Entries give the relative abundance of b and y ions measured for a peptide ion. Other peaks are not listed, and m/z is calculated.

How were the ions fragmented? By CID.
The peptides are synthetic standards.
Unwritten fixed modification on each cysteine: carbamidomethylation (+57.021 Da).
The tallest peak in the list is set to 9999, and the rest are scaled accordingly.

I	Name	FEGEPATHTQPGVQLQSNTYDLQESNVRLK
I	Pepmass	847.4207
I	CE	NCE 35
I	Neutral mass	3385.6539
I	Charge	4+
m/z	intensidade	atribuição
277.118	690	b2
334.140	115	b3
435.193	115	b8(2+)
463.182	575	b4
543.817	230	y9(2+)
549.746	345	b10(2+)
626.783	230	b12(2+)
636.666	115	y16(3+)
676.318	690	b13(2+)
679.352	115	y17(3+)
731.382	345	y19(3+)
733.386	115	y12(2+)
740.347	690	b14(2+)
763.733	3217	y20(3+)
790.407	460	y13(2+)
796.889	804	b15(2+)
833.923	1265	y14(2+)
885.788	345	y23(3+)
897.953	1723	y15(2+)
919.470	230	y24(3+)
954.495	1723	y16(2+)
970.427	1839	b9
975.500	9999	y26(3+)
1018.524	2413	y17(2+)
1037.522	9770	y28(3+)
1068.058	345	y18(2+)
1080.857	1265	b29(3+)
1086.627	115	y9
1096.569	230	y19(2+)
1098.485	1034	b10
1145.095	2413	y20(2+)
1209.125	115	y21(2+)
1259.648	230	y22(2+)
1351.628	115	b13
END

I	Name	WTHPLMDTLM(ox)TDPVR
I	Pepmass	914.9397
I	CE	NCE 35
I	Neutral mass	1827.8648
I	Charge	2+
m/z	intensidade	atribuição
371.240	3100	y3
425.193	2400	b3
486.267	200	y4
522.246	100	b4
587.315	400	y5
635.330	400	b5
702.847	1600	y12(2+)
734.350	500	y6
766.370	700	b6
771.376	8197	y13(2+)
821.900	700	y14(2+)
827.884	200	b14(2+)
847.434	300	y7
881.397	1400	b7
948.482	1600	y8
982.445	200	b8
1063.509	1400	y9
1095.529	400	b9
1194.549	1300	y10
1242.565	300	b10
1307.633	1100	y11
1343.612	200	b11
1404.686	9999	y12
1458.639	2800	b12
1541.745	200	y13
1654.760	200	b14
END

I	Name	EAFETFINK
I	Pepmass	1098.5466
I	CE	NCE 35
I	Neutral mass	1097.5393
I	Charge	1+
m/z	intensidade	atribuição
348.155	1250	b3
374.240	3193	y3
477.198	1528	b4
521.308	5414	y4
578.246	5136	b5
622.356	9999	y5
725.314	9027	b6
751.398	3332	y6
838.398	6664	b7
898.467	6249	y7
952.441	1805	b8
969.504	2917	y8
END

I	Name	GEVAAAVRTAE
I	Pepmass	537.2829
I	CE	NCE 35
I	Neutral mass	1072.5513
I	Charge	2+
m/z	intensidade	atribuição
187.071	700	b2
219.098	2800	y2
286.140	2500	b3
320.145	1800	y3
357.177	2800	b4
359.198	300	y7(2+)
377.714	200	b8(2+)
394.717	400	y8(2+)
428.214	6498	b5
444.251	3601	y9(2+)
463.756	9999	b10(2+)
476.246	8598	y4
499.251	6201	b6
508.772	100	y10(2+)
575.315	7699	y5
598.320	5898	b7
646.352	8300	y6
717.389	7001	y7
754.421	4199	b8
788.426	4299	y8
855.468	2600	b9
887.495	900	y9
926.505	8100	b10
END

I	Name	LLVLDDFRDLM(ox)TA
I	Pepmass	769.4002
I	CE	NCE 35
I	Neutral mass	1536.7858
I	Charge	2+
m/z	intensidade	atribuição
227.175	449	b2
326.244	787	b3
338.138	562	y3
435.213	225	y7(2+)
439.328	337	b4
451.222	225	y4
544.293	112	b9(2+)
550.240	112	y9(2+)
554.355	674	b5
566.249	337	y5
600.835	899	b10(2+)
606.782	337	y10(2+)
656.316	1573	y11(2+)
669.382	562	b6
674.352	9999	b11(2+)
712.858	562	y12(2+)
722.350	1236	y6
724.876	562	b12(2+)
816.450	449	b7
869.419	674	y7
972.551	1011	b8
984.445	1011	y8
1087.578	562	b9
1099.472	1910	y9
1200.662	2922	b10
1212.557	1798	y10
1311.625	899	y11
1347.698	787	b11
END